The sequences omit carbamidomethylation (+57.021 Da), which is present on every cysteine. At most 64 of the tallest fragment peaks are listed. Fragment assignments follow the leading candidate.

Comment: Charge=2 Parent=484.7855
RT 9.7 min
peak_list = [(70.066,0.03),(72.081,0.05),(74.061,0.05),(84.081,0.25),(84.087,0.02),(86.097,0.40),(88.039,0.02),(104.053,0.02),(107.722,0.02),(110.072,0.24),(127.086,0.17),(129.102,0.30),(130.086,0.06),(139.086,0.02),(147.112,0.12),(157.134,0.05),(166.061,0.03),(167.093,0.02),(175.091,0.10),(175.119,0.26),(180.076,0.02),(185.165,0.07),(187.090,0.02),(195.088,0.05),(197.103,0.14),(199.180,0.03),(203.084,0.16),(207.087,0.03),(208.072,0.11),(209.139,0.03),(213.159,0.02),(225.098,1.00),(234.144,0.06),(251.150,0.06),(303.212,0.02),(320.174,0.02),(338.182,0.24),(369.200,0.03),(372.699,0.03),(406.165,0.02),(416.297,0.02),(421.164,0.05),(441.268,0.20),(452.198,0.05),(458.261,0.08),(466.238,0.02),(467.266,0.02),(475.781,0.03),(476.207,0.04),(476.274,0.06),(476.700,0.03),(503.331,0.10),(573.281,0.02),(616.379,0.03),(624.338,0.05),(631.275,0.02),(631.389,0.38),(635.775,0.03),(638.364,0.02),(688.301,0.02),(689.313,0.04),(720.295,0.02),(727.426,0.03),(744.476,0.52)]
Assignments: y1 +R = 175.119; y2 +K = 303.212; y3 +L = 416.297; y4 +S = 503.331; y5 +Q = 631.389; y6 +L = 744.476; y7²⁺ +H = 441.268; b2 +SH = 225.098; b3 +L = 338.182; b4 +Q = 466.238; b2-H2O = 207.087; b3-H2O = 320.174; a2 = 197.103; prec-H2O²⁺ = 475.781; prec-NH3²⁺ = 476.274; internal HL = 251.150; immonium K-NH3 = 84.081; immonium L/I = 86.097; immonium H = 110.072
First choice: SHLQSLKR 99%
Calculated mass: 967.5563 Da
Bonds covered: 7 of 7
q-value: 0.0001
Neutral mass: 967.556 Da
Residues the ladder does not order: none

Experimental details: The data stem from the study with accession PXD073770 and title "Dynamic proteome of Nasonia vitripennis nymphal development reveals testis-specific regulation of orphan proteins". The sample material stems from Nasonia vitripennis. Protein digestion was performed with trypsin. The instrument used was Q Exactive HF.